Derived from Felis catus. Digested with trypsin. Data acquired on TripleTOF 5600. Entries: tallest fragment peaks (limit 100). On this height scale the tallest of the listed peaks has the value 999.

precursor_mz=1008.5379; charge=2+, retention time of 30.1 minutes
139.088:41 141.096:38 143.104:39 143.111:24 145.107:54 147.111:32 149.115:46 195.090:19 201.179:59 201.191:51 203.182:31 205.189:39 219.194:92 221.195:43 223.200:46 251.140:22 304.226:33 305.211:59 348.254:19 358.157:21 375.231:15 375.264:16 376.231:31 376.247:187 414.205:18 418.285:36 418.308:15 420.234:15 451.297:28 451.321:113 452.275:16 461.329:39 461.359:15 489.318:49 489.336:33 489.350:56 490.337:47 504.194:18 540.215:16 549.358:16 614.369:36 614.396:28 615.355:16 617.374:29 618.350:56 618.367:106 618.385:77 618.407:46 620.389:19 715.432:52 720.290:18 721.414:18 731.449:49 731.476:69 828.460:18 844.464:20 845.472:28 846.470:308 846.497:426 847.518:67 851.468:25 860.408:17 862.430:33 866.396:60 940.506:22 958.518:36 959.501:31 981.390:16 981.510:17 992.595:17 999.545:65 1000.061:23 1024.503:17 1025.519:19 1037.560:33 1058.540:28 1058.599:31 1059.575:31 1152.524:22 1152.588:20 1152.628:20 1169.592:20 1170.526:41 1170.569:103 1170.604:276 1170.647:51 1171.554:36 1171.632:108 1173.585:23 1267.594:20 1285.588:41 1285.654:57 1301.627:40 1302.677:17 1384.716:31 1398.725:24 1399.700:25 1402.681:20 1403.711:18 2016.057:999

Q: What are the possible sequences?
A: [iTRAQ8plex]-ALELDPDNETYK[iTRAQ8plex] - 0.99

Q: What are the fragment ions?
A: y1 +K[iTRAQ8plex] (451.321); y3 +TY (715.432); y4 +E (844.464); y5 +N (958.518); y7 +PD (1170.604); y9 +LD (1398.725); b1 +[iTRAQ8plex]-A (376.247); b2 +L (489.336); b3 +E (618.385); b4 +L (731.449); b5 +D (846.497); b9 (1301.627); b10 +T (1402.681); y5-H2O (940.506); y7-H2O (1152.588); y8-H2O (1267.594); b10-H2O (1384.716); a1 (348.254); prec-H2O²⁺ (999.545); int PDNETY (720.290); intact tag (305.211)